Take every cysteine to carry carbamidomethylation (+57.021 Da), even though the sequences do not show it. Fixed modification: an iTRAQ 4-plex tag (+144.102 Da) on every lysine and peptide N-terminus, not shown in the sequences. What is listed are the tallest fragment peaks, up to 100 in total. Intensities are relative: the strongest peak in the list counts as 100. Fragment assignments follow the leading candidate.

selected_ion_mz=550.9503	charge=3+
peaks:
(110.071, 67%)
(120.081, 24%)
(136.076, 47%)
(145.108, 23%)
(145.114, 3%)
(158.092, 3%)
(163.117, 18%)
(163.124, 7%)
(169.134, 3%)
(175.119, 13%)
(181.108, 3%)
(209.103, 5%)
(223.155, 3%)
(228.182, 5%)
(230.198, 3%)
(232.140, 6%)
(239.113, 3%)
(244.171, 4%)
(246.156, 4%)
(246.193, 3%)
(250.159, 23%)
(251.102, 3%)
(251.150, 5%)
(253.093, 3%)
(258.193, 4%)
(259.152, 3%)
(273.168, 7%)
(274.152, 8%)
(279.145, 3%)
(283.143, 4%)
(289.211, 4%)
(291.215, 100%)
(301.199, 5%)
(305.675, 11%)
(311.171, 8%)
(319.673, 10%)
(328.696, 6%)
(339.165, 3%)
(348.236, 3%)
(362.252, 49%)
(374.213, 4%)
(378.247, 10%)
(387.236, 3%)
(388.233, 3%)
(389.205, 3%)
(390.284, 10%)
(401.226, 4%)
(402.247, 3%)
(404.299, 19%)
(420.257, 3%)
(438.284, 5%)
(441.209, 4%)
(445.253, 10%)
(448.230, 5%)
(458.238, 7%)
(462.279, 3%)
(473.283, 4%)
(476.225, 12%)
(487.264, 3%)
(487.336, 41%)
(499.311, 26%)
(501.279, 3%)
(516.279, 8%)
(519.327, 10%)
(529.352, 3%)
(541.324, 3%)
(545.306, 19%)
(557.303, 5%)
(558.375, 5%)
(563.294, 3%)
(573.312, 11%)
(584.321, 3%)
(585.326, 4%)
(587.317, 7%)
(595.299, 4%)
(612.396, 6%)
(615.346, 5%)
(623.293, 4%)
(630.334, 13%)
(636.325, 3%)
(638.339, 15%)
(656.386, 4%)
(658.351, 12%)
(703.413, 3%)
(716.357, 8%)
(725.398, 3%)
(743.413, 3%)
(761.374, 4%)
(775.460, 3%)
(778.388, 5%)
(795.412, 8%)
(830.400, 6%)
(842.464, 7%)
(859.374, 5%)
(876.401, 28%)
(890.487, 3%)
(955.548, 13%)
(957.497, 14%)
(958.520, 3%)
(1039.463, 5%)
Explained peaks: y1 = 291.215, y2 = 362.252, y3 = 499.311, y3++ = 250.159, y4 = 612.396, y5 = 775.460, y5++ = 388.233, y6 = 890.487, b1 = 273.168, b2 = 374.213, b3 = 445.253, b4 = 573.312, b5 = 630.334, b6 = 761.374, b7 = 876.401, b8 = 1039.463, y9-NH3++ = 595.299, b7-NH3 = 859.374, int(HA-CO) = 181.108, int(HA) = 209.103, int(LH-CO) = 223.155, int(LH) = 251.150, Imm-H = 110.071, Imm-Y = 136.076, intact tag = 145.108
Match: QTAQGMDYLHAK 0.90
Mods: only the fixed ones | Chemical formula: C66[13C]6H115N19[15N]2O21S | Precursor mass error: -9.0 ppm | Share of listed intensity explained: 48% | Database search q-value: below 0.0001 | Observed mass: 1649.829 Da | Order not fixed by the main ion series: none

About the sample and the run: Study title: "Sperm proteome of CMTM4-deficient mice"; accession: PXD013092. The sample analysed here came from Mus musculus. Sample details: material: sperm; itraq mix: Cmtm4 knockout and wild type. The peptides result from digestion with trypsin. Instrument = Q Exactive.